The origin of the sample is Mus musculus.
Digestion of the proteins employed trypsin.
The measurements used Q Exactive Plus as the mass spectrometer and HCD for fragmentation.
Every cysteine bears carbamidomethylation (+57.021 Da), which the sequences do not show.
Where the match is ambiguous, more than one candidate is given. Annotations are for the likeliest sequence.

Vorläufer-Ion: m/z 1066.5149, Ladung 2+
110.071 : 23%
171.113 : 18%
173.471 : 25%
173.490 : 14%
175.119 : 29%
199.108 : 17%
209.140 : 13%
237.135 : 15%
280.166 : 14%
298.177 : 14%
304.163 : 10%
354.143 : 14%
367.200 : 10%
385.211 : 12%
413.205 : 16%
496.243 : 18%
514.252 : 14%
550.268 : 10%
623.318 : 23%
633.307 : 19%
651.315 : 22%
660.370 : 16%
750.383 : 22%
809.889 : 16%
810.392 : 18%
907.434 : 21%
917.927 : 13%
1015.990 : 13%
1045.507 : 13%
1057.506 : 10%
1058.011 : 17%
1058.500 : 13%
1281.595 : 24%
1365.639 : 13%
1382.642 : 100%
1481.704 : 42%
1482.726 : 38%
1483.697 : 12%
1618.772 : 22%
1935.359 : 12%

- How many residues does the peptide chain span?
  Number of residues: 18.

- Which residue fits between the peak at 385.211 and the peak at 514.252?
  Subtraction gives 129.041, which matches the residue mass of glutamate (E) (129.043).

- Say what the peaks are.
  [(175.119, "y1"), (304.163, "y2"), (660.370, "y6"), (907.434, "y8"), (1281.595, "y10"), (1382.642, "y11"), (1481.704, "y12"), (1618.772, "y13"), (809.889, "y13++"), (917.927, "y15++"), (1015.990, "y17++"), (199.108, "b2"), (298.177, "b3"), (385.211, "b4"), (514.252, "b5"), (651.315, "b6"), (750.383, "b7"), (280.166, "b3-H2O"), (367.200, "b4-H2O"), (496.243, "b5-H2O"), (633.307, "b6-H2O"), (171.113, "a2"), (623.318, "a6"), (1057.506, "parent-H2O++"), (209.140, "int(HV-CO)"), (237.135, "int(HV)"), (354.143, "int(SEH)"), (413.205, "int(PVSE)"), (550.268, "int(PVSEH)"), (110.071, "H immonium"), (810.392, "y13++ iso1"), (1058.011, "parent-H2O++ iso1")]

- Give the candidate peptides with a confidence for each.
  TPVSEHVTK[+86.0368]CCSGSLVER - very likely, 90%

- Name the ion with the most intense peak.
  m/z 1382.642 is assigned as y11, that is, the last 11 residues (TKCCSGSLVER), charge 1+.

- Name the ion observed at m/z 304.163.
  mz=304.163; ion=y2; description=the last 2 residues (ER), charge 1+

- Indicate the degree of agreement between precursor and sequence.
  From the calculated m/z, 1066.5092, an error of +5.4 ppm follows.